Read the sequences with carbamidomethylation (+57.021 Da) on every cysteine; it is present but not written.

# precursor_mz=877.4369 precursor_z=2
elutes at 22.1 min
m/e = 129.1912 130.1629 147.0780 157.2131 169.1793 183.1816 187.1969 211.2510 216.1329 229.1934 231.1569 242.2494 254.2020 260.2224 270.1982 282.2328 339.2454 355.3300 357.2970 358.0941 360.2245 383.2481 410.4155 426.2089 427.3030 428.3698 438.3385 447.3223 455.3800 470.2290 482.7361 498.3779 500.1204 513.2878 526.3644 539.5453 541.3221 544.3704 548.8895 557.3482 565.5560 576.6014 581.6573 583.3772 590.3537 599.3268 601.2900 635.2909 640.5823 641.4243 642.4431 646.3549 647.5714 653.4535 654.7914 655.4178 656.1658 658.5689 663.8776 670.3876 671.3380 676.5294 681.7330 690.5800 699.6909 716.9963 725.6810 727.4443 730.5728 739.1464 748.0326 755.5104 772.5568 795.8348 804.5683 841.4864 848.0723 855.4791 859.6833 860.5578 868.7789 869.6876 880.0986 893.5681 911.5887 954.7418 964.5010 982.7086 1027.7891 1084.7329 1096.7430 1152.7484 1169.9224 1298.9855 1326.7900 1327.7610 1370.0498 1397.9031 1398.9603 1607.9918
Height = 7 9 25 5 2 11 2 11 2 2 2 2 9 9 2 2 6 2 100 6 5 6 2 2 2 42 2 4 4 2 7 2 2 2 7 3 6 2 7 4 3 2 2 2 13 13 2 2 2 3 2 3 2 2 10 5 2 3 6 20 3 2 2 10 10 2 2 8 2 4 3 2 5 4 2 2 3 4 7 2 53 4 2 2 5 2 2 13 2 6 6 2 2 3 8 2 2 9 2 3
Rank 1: RPESAEGPSANTEAPLK (tentative)
Observed mass: 1752.859 Da
Peak assignments:
- b4, 470.2290
- b10-H2O 2+, 482.7361
- b13-H2O 2+, 654.7914

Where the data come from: Experimental condition: run type: standard. Fragmentation was carried out by HCD. These are synthetic peptides, not a digest.